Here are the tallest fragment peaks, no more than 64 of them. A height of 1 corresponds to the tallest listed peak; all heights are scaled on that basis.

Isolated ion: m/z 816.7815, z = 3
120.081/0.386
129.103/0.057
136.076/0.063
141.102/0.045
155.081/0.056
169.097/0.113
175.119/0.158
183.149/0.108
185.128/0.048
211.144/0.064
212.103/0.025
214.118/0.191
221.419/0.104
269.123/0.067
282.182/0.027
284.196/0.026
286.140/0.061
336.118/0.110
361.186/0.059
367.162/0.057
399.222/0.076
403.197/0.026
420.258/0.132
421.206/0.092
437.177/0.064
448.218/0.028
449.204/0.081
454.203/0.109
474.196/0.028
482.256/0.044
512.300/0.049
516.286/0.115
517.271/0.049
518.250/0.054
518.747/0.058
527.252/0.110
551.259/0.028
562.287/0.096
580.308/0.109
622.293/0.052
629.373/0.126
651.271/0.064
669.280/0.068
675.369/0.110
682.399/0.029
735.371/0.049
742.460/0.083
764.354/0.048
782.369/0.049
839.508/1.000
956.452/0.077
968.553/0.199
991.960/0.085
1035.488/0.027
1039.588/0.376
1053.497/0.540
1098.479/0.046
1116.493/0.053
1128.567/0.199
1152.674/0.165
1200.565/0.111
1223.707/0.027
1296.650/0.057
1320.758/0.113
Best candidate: YDGILIAGGPGNPALAEPLIQNVR (prob. 99%)
Precursor mass error: +2.2 ppm
Matched intensity: 61%
Bond coverage: 14 of 23
Protein's organism: Homo sapiens
Observed mass: 2447.323 Da
Peak assignments:
120.081/0.386 [?]
129.103/0.057 [?]
136.076/0.063 [imm(Y)]
141.102/0.045 [internal-PA-28]
155.081/0.056 [internal-GP]
169.097/0.113 [internal-PA]
175.119/0.158 [y1]
183.149/0.108 [internal-PL-28]
185.128/0.048 [internal-IA]
211.144/0.064 [internal-PL]
212.103/0.025 [internal-NP]
214.118/0.191 [internal-NV]
221.419/0.104 [?]
269.123/0.067 [internal-PGN]
282.182/0.027 [internal-PAL]
284.196/0.026 [internal-GIL]
286.140/0.061 [internal-DGI]
336.118/0.110 [b3]
361.186/0.059 [?]
367.162/0.057 [?]
399.222/0.076 [internal-DGIL]
403.197/0.026 [?]
420.258/0.132 [y7^2]
421.206/0.092 [a4]
437.177/0.064 [?]
448.218/0.028 [?]
449.204/0.081 [b4]
454.203/0.109 [?]
474.196/0.028 [?]
482.256/0.044 [?]
512.300/0.049 [?]
516.286/0.115 [y4]
517.271/0.049 [?]
518.250/0.054 [?]
518.747/0.058 [?]
527.252/0.110 [?]
551.259/0.028 [?]
562.287/0.096 [b5]
580.308/0.109 [?]
622.293/0.052 [?]
629.373/0.126 [y5]
651.271/0.064 [?]
669.280/0.068 [?]
675.369/0.110 [b6]
682.399/0.029 [?]
735.371/0.049 [?]
742.460/0.083 [y6]
764.354/0.048 [?]
782.369/0.049 [?]
839.508/1.000 [y7]
956.452/0.077 [?]
968.553/0.199 [y8]
991.960/0.085 [?]
1035.488/0.027 [?]
1039.588/0.376 [y9]
1053.497/0.540 [?]
1098.479/0.046 [?]
1116.493/0.053 [?]
1128.567/0.199 [b12]
1152.674/0.165 [y10]
1200.565/0.111 [?]
1223.707/0.027 [y11]
1296.650/0.057 [b14]
1320.758/0.113 [y12]

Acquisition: The sample material stems from Homo sapiens. The sample: material: liver tissue; method: LC-MS/MS, Q Exactive HF. Fragmentation was carried out by HCD.